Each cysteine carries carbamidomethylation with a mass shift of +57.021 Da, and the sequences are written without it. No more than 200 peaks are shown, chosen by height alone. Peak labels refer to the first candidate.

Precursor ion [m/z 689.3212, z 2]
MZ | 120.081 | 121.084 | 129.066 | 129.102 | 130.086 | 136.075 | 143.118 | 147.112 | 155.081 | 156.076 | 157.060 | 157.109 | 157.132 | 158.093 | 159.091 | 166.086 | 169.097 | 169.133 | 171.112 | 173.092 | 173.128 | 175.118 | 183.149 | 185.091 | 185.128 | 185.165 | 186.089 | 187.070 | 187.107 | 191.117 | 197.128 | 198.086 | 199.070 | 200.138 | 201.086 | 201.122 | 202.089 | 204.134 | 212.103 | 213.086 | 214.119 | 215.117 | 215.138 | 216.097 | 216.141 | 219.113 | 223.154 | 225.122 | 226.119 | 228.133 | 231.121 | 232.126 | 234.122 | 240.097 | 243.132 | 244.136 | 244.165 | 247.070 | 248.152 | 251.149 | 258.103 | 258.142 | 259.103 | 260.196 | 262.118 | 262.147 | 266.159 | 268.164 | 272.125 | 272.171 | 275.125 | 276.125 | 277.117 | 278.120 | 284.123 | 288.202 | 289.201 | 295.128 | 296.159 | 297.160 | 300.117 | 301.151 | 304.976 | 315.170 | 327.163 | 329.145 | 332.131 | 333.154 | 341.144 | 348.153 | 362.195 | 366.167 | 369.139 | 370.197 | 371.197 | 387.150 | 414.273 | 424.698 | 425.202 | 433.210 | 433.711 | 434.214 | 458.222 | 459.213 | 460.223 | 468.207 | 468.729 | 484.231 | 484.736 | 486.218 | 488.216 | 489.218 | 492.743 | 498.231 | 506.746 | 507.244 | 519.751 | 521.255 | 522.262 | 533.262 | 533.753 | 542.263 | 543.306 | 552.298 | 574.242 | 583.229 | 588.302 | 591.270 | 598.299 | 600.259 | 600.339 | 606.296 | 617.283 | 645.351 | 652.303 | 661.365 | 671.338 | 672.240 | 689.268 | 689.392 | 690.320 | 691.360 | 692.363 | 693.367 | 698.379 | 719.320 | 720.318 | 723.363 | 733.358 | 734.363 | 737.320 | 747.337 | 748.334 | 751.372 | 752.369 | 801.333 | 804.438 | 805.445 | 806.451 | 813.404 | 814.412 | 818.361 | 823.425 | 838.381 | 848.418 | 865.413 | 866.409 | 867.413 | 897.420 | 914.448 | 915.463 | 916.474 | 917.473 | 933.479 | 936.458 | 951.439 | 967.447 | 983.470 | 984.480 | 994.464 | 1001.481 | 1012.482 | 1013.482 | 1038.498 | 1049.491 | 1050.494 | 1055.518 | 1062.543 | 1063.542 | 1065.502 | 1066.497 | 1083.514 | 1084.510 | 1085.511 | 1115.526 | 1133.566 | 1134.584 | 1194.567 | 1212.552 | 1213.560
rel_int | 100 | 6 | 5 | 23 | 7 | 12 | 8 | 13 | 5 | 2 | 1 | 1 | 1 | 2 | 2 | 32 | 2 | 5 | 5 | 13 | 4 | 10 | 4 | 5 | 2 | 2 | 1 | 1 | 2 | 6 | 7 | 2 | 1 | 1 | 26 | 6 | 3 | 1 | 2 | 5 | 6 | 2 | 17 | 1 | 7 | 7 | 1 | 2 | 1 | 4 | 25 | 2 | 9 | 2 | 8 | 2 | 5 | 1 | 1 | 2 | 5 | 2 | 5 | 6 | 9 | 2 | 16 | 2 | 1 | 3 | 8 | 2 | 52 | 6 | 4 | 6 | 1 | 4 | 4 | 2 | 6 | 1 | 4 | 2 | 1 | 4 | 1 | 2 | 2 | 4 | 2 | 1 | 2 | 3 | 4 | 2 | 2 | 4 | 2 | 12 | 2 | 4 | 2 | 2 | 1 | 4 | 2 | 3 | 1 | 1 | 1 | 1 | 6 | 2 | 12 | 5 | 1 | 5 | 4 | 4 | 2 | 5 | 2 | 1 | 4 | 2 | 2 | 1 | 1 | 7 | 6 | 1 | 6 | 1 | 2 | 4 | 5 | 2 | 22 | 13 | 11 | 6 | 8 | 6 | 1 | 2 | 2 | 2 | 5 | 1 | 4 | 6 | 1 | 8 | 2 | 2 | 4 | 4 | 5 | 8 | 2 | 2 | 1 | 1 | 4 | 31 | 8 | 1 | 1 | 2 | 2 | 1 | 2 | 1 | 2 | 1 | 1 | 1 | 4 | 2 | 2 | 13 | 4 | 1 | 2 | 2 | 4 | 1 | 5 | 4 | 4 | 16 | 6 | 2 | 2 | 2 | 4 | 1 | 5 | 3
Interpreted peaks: {"166.086": "y1+", "295.128": "y2+", "366.167": "y3+", "266.159": "b2+", "652.303": "b6+", "751.372": "b7+", "865.413": "b8+", "433.210": "b8++", "1012.482": "b9+", "506.746": "b9++", "1083.514": "b10+", "542.263": "b10++", "1212.552": "b11+", "277.117": "y2-H2O+", "348.153": "y3-H2O+", "248.152": "b2-H2O+", "733.358": "b7-H2O+", "424.698": "b8-NH3++", "994.464": "b9-H2O+", "498.231": "b9-NH3++", "1065.502": "b10-H2O+", "533.262": "b10-H2O++", "533.753": "b10-NH3++", "1055.518": "a10+", "169.097": "int SV-H2O", "173.092": "int AE-CO", "185.091": "int PD-CO", "187.107": "int SV", "191.117": "int FA-CO", "201.086": "int AE", "213.086": "int PD", "214.119": "int VN", "219.113": "int FA", "234.122": "int NF-CO", "262.118": "int NF", "300.117": "int PDS", "301.151": "int SVN", "333.154": "int NFA", "387.150": "int PDSS", "486.218": "int PDSSV", "600.259": "int PDSSVN", "120.081": "immonium F", "121.084": "immonium F M+1", "202.089": "int AE M+1", "278.120": "y2-H2O+ M+1", "425.202": "b8-NH3++ M+1", "433.711": "b8++ M+1", "507.244": "b9++ M+1", "734.363": "b7-H2O+ M+1", "752.369": "b7+ M+1", "866.409": "b8+ M+1", "867.413": "b8+ M+2", "1013.482": "b9+ M+1", "1066.497": "b10-H2O+ M+1", "1084.510": "b10+ M+1", "1085.511": "b10+ M+2", "1213.560": "b11+ M+1"}
Likeliest peptide: KHPDSSVNFAEF
Chance of being right: 99%
Competing matches: -
Elemental formula: C62H88N16O20
Precursor mass error: -6.0 ppm
Backbone bonds with an ion: 7 of 11
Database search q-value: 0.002
Measured neutral mass: 1376.628 Da
Termini: one end was not made by the enzyme

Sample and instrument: This one is from Mus musculus. Sample conditions: material: male germ cells; fraction: fraction 1. The peptides come from proteins digested with trypsin. Mass spectrometer Q Exactive HF, fragmentation HCD.